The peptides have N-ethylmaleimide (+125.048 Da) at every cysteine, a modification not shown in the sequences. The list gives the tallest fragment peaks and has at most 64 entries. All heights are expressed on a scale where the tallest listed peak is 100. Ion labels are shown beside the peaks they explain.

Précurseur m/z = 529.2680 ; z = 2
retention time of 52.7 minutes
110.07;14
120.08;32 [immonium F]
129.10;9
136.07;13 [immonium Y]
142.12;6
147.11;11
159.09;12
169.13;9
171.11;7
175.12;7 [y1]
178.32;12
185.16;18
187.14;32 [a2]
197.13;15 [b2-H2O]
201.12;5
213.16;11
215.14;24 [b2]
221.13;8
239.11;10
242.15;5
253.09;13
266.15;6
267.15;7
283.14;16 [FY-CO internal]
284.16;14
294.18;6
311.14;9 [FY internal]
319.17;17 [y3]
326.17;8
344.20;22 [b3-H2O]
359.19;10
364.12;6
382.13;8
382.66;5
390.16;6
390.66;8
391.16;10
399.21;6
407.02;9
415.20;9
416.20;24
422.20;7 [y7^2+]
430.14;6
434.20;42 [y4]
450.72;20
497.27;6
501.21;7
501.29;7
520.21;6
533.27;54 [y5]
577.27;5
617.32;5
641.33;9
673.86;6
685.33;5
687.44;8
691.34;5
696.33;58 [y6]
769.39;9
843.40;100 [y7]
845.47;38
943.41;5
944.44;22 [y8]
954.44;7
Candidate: LTFYVN[Deamidated]GSR (firm)
Chemical formula: C48H72N12O15; Mass error: -2.4 ppm; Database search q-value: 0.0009; Precursor neutral mass: 1056.521 Da

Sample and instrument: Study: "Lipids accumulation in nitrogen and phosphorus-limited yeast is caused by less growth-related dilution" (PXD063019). Species in the dataset: Yarrowia lipolytica and Rhodotorula toruloides. The study tests whether lipid accumulation in nitrogen- or phosphorus-limited oleaginous yeasts comes from higher lipid biosynthetic flux or from less dilution by growth, using 13C-glucose tracing and quantitative proteomics in Rhodotorula toruloides and Yarrowia lipolytica. These runs are label-free, absolute-quantification proteomics of R. toruloides lysate spiked with the UPS2 standard and fractionated by reverse-phase HPLC. The digest was prepared with trypsin. Precursor fragmentation: HCD.